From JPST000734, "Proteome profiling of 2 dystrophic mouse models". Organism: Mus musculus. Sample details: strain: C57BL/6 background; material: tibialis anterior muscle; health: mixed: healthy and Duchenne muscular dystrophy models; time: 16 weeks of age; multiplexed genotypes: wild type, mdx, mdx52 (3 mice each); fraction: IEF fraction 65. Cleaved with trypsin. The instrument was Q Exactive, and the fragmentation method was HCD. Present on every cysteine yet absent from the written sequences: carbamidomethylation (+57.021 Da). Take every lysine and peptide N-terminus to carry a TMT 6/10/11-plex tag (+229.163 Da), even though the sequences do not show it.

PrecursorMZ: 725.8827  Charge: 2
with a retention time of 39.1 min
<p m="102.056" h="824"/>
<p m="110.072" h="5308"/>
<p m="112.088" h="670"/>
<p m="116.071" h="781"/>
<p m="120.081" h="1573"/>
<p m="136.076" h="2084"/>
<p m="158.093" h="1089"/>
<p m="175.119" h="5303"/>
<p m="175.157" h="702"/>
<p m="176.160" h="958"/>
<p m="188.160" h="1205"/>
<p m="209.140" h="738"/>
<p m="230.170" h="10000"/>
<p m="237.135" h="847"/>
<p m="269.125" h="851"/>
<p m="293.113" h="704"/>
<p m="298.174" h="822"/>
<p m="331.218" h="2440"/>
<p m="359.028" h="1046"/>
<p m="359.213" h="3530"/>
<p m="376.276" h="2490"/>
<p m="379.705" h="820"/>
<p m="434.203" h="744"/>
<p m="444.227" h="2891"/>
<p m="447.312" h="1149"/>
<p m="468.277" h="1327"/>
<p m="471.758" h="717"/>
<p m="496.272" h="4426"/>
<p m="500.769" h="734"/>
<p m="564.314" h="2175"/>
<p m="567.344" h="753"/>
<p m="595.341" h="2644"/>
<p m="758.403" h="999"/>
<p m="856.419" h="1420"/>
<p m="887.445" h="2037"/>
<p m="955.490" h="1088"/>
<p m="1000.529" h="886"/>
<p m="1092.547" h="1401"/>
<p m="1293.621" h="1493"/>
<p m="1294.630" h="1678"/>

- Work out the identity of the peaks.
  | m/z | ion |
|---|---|
| 102.056 | imm. E |
| 110.072 | imm. H |
| 112.088 | imm. R-NH3 |
| 120.081 | imm. F |
| 136.076 | imm. Y |
| 158.093 | y1-NH3 |
| 175.119 | y1 |
| 209.140 | internal HV-CO |
| 230.170 | tag ion |
| 237.135 | internal HV |
| 293.113 | internal YE |
| 331.218 | a1 |
| 359.213 | b1 |
| 379.705 | b4^2 |
| 434.203 | y3-NH3 |
| 444.227 | b5^2 |
| 468.277 | a2 |
| 496.272 | b2 |
| 500.769 | b6^2 |
| 564.314 | y4 |
| 567.344 | a3 |
| 595.341 | b3 |
| 758.403 | b4 |
| 856.419 | y6 |
| 887.445 | b5 |
| 955.490 | y7 |
| 1000.529 | b6 |
| 1092.547 | y8 |

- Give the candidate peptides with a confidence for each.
  - EHVYELFER: 99%

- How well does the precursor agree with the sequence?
  The expected m/z is 725.8800, making the error +3.7 ppm.

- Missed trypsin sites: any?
  No, none.

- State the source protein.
  Spliceosome associated factor 3, U4/U6 recycling protein (Sart3, Q9JLI8), residues 168 to 176.

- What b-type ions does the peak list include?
  b1, b2, b3, b4, b5 and b6.